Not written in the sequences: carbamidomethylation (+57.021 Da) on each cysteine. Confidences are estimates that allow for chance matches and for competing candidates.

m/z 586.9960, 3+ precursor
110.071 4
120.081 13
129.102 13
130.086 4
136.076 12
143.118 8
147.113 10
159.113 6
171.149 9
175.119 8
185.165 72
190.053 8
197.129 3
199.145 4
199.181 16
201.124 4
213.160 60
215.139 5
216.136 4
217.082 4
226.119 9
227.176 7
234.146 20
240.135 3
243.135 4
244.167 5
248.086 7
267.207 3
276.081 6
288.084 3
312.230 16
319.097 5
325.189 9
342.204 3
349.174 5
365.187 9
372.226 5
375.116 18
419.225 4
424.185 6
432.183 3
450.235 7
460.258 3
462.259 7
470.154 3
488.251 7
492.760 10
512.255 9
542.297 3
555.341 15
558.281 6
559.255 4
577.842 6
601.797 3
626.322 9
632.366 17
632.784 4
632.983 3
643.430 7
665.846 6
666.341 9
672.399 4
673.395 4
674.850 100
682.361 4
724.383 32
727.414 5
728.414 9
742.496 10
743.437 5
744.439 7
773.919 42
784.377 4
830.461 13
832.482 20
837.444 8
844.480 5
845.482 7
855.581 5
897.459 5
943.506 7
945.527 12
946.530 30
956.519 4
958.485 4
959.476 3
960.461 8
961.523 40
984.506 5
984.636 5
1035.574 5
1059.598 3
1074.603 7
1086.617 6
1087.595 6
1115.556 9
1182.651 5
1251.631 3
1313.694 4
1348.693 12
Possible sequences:
  VLVVPHRFEGIFMSK (prob. 0.99)
Theoretical neutral mass: 1757.9651 Da; Error: +0.6 ppm; Share of listed intensity explained: 47%; Bond coverage: 11 of 14; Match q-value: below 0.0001; Protein: rRNA 2'-O-methyltransferase fibrillarin (TGME49_311430, A0A125YVR6); Position in protein: 69-83; Protein's organism: Toxoplasma gondii; Neutral mass: 1757.966 Da; Order not shown by the fragments: H6-R7, F8-E9, G10-I11
Peak labels:
110.07 → imm H
120.08 → imm F
129.10 → y1-H2O
130.09 → y1-NH3
147.11 → y1
171.15 → internal-VV-CO
185.17 → a2
197.13 → internal-VP
199.15 → internal-VV
213.16 → b2
216.14 → y2-H2O
234.15 → y2
312.23 → b3
365.19 → y3
512.26 → y4
626.32 → y10^2
665.85 → y11-H2O^2
666.34 → y11-NH3^2
674.85 → y11^2
682.36 → y6
724.38 → y12^2
773.92 → y13^2
830.46 → y14^2
958.49 → y8
1251.63 → y10
1348.69 → y11
Probably mixed in: VLESLGILDSK [z=2] - b3 342.20, y3 349.17, y4 462.26, y6 632.37, y8 832.48, y9 961.52, y10 1074.60

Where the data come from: Sample species: Toxoplasma gondii ME49. Conditions of this sample: strain: ME49; extract: in-gel tryptic digest. Digestion enzyme: trypsin. Analysis was carried out on Orbitrap Eclipse.